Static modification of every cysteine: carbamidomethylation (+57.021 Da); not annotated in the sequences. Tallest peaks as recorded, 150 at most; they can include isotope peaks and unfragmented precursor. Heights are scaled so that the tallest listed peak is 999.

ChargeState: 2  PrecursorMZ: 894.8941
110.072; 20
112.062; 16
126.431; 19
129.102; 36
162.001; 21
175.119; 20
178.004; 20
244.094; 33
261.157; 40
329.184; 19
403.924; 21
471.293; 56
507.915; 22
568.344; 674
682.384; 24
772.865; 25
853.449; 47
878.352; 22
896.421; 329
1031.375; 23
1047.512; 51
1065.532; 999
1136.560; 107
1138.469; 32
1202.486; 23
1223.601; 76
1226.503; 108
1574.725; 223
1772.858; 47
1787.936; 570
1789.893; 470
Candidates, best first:
  SSSSGCSAPDGNNPPLNK (confidence 0.90)
Modified residues: only the fixed ones
Molecular formula: C70H113N23O30S
Intensity explained: 51%
Bond coverage: 8 of 17
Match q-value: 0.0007
Source protein: SR-related CTD associated factor 11 (SCAF11, A0A8V0YU33)
Residues: 364-381
Species: Gallus gallus
Neutral mass: 1787.774 Da
Order not shown by the fragments: S1-C6, P9-D10, G11-N12, P15-L16, N17-K18
Fragment matches: [(1065.53, "y10"), (568.34, "y5"), (1136.56, "y11"), (1223.60, "y12"), (471.29, "y4"), (1047.51, "y10-H2O"), (853.45, "y8"), (261.16, "y2"), (129.10, "y1-H2O"), (244.09, "b3-H2O"), (682.38, "y6")]

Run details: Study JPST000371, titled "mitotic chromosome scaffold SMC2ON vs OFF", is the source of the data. Sample: Gallus gallus. Mitotic chromosome scaffolds isolated from SILAC-labelled cells with SMC2 on or off, mixed, digested and analysed by LC-MS/MS with HCD on an LTQ Orbitrap Velos. Recorded for this sample: material: mitotic chromosome scaffold; silac mix: SMC2 on versus SMC2 off. Enzyme: trypsin. The data come from LTQ Orbitrap Velos.